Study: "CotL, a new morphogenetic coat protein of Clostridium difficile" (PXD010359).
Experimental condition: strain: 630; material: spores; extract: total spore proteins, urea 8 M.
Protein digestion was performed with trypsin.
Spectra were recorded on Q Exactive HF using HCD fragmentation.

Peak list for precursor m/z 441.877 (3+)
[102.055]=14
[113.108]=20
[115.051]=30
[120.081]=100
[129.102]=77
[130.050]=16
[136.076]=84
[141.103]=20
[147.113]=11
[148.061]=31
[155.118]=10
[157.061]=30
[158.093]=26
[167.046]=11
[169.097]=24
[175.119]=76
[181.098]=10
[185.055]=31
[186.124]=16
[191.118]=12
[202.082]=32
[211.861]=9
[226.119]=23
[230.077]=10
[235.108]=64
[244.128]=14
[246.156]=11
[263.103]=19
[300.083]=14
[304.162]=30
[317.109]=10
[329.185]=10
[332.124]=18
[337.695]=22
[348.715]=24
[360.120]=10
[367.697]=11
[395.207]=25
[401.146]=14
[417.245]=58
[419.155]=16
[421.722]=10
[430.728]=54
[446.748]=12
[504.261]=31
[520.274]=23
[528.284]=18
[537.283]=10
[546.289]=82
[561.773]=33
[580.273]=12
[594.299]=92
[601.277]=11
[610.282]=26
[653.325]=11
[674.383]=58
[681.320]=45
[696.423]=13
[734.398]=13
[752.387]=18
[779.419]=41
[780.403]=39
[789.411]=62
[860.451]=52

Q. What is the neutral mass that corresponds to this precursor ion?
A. 1322.609 Da. Working: subtract the proton mass 1.00728 from the m/z, then multiply by 3.

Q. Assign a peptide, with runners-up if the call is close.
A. SNDFADKEIER
Est. probability: 99%

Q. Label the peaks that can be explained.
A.
175.12	y1
304.16	y2
417.25	y3
546.29	y4
674.38	y5
337.70	y5^2
789.41	y6
395.21	y6^2
860.45	y7
430.73	y7^2
504.26	y8^2
561.77	y9^2
202.08	b2
317.11	b3
158.09	y1-NH3
528.28	y4-H2O
329.19	y5-NH3^2
421.72	y7-H2O^2
610.28	y10-NH3^2
185.06	b2-NH3
300.08	b3-NH3
230.08	int. ND
235.11	int. DF-CO
244.13	int. DK
263.10	int. DF
102.06	Imm-E
120.08	Imm-F